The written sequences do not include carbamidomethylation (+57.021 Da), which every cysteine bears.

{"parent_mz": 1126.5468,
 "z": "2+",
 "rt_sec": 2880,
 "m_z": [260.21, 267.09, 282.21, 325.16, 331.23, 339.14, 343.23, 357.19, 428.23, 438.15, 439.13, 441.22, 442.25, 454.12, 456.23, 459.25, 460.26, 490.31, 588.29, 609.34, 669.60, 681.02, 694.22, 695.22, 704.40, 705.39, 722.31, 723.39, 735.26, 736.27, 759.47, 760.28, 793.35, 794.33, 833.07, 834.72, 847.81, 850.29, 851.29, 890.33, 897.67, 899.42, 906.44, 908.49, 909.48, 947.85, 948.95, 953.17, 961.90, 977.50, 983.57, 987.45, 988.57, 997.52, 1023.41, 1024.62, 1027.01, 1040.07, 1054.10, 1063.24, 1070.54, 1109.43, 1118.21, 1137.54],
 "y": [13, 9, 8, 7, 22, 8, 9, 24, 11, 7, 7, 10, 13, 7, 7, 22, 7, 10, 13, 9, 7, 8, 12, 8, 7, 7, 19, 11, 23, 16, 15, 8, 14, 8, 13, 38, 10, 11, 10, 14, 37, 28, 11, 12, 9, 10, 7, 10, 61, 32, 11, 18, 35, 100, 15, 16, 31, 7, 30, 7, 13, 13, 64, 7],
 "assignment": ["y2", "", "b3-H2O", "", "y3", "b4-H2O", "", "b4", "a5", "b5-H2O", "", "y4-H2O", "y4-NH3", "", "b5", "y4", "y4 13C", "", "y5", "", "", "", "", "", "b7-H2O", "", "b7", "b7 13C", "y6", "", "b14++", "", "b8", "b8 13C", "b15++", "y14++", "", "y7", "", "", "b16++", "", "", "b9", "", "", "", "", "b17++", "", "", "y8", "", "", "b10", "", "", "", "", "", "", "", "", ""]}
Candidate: LSVGVEHADDLEHDFEQALK
Est. probability: 99%
Formula: C98H150N26O35
Calculated mass: 2251.0757 Da
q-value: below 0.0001
Protein: Cystathionine beta-lyase MetC (metC, O31632)
Species: Bacillus subtilis
Order not fixed by the main ion series: L1-G4, L11-E12, L19-K20

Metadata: The sample originates from Bacillus subtilis subsp. subtilis NCIB 3610 = ATCC 6051 = DSM 10. The sample: strain: NCIB 3610; material: pellicle biofilm cells; time: 32 h. Proteolysis was carried out with trypsin. Ion dissociation was performed by HCD. MS2 resolution: low (0.5 m/z tolerance).